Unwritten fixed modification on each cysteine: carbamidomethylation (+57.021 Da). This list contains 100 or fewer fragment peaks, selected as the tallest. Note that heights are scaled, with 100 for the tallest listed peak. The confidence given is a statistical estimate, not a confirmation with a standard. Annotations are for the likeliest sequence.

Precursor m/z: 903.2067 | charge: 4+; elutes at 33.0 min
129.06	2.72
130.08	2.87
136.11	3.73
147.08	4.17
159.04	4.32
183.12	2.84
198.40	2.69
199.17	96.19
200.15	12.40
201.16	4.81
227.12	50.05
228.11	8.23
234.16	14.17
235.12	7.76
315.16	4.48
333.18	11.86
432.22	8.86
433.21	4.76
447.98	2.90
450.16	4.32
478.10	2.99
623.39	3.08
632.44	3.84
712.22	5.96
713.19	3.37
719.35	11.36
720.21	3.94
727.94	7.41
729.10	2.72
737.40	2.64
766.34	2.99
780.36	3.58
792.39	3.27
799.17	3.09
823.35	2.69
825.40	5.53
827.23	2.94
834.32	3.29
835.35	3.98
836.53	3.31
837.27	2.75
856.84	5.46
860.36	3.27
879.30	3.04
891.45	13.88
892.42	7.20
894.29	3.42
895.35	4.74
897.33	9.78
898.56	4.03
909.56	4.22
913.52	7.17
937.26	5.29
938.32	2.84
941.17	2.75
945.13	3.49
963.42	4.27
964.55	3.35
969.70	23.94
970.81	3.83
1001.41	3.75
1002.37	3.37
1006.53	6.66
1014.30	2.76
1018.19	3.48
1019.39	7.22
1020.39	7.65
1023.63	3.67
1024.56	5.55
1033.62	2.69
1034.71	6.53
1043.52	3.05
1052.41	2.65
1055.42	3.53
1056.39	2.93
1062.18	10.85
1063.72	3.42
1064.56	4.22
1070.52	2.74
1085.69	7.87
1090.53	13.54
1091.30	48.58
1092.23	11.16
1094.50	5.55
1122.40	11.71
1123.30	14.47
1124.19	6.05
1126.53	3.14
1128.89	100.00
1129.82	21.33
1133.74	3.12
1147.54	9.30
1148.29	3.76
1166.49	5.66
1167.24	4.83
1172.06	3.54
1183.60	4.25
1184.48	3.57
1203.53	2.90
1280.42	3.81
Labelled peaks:
m/z 147.08: y1
m/z 234.16: y2
m/z 333.18: y3
m/z 432.22: y4
m/z 632.44: y6
m/z 719.35: y7
m/z 834.32: y8
m/z 891.45: y9
m/z 1090.53: y11
m/z 1203.53: y12
m/z 856.84: y16²⁺
m/z 913.52: y17²⁺
m/z 1006.53: y18²⁺
m/z 969.70: y26³⁺
m/z 1062.18: y28³⁺
m/z 1091.30: y29³⁺
m/z 1128.89: y30³⁺
m/z 227.12: b2
m/z 1147.54: b19²⁺
m/z 129.06: y1-H2O
m/z 130.08: y1-NH3
m/z 315.16: y3-H2O
m/z 199.17: a2
m/z 136.11: Y immonium
m/z 159.04: W immonium
m/z 720.21: y7 13C
m/z 892.42: y9 13C
Candidate peptides:
1. LIISNYPHLSMVDDWLEEHNLAQGN(+0.98)STVVVSK 95%
PTMs: deamidation on N25
Theoretical neutral mass: 3608.7821 Da
Error: +4.3 ppm
Matched intensity: 57%
Bonds covered: 18 of 31
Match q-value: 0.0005
Protein's organism: Drosophila melanogaster
Neutral mass: 3608.798 Da
Residues whose order the peaks leave open: N5-Y6, P7-D14, E17-H19, A22-Q23, T27-V28

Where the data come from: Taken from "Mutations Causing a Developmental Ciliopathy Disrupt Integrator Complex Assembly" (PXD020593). Organisms in this study: Drosophila melanogaster and Homo sapiens. Sample conditions: strain: S2. Proteolysis: trypsin. Instrument used: Orbitrap Fusion. Low-resolution MS/MS; allow 0.5 m/z on fragment masses.